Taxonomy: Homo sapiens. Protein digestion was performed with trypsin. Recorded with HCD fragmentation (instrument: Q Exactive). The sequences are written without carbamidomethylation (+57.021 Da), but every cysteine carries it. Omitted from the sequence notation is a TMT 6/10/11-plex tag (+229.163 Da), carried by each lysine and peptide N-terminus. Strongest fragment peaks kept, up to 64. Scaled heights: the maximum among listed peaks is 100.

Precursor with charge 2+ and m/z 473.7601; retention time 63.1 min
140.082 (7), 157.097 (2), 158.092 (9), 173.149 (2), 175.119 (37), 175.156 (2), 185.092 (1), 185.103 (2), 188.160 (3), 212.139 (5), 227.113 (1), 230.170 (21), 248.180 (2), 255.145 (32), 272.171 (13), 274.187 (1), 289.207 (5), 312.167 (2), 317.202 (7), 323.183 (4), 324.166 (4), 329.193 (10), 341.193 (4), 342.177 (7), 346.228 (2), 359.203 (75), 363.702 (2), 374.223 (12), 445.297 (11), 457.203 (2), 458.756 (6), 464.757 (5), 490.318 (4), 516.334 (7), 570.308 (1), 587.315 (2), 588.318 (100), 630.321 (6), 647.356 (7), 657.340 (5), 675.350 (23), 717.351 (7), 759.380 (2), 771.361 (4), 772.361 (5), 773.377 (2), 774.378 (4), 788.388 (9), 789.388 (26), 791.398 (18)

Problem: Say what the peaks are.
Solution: b4 at 588.318; y3 at 359.203; y1 at 175.119; y2-NH3 at 255.145; b5 at 675.350; whole tag at 230.170; y2 at 272.171; b2 at 374.223; a3 at 445.297; y1-NH3 at 158.092; a5 at 647.356; y3-NH3 at 342.177; b1 at 317.202; y6 at 630.321; prec-H2O^2+ at 464.757; a1 at 289.207; b5-H2O at 657.340; y3-H2O at 341.193; internal GV at 157.097; y4-NH3 at 457.203; a2 at 346.228; internal SP at 185.092; b4-H2O at 570.308

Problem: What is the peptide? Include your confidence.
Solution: SGVDSPR
Confidence: 95%